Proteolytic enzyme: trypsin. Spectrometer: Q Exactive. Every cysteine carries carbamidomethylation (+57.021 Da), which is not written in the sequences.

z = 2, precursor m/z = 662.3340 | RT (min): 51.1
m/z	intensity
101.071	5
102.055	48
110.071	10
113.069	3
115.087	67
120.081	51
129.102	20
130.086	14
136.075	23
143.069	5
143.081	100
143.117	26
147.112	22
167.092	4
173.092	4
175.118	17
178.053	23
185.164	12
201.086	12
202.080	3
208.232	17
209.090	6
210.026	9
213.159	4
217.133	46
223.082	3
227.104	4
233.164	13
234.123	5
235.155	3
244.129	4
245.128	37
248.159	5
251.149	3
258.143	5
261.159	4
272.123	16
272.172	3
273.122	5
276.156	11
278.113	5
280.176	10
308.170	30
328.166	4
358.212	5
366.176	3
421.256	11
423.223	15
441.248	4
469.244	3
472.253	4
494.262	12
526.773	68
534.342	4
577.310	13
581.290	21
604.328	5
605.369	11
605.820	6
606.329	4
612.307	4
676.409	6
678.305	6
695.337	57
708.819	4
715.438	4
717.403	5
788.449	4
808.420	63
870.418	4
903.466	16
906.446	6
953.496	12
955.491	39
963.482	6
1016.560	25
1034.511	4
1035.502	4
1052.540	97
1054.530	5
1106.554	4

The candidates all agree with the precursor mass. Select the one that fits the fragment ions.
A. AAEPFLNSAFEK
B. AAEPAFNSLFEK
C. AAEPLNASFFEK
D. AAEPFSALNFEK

Choice A, AAEPFLNSAFEK. Matched ions (b and y): 12 for A, 8 for B, 8 for C and 9 for D.

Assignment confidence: high, 99%
Labelled peaks:
| m/z | ion |
|---|---|
| 102.06 | imm(E) |
| 115.09 | a2 |
| 120.08 | imm(F) |
| 129.10 | y1-H2O |
| 130.09 | y1-NH3 |
| 143.08 | b2 |
| 147.11 | y1 |
| 173.09 | int AE-CO |
| 201.09 | int AE |
| 202.08 | int NS |
| 209.09 | int EP-H2O |
| 217.13 | int PF-CO |
| 227.10 | int EP |
| 233.16 | int FL-CO |
| 244.13 | a3 |
| 245.13 | int PF |
| 258.14 | y2-H2O |
| 261.16 | int FL |
| 272.12 | b3 |
| 276.16 | y2 |
| 358.21 | int PFL |
| 423.22 | y3 |
| 469.24 | y8-H2O++ |
| 472.25 | int PFLN |
| 494.26 | y4 |
| 526.77 | y9++ |
| 581.29 | y5 |
| 678.31 | y6-NH3 |
| 695.34 | y6 |
| 808.42 | y7 |
| 955.49 | y8 |
| 1035.50 | y9-NH3 |
| 1052.54 | y9 |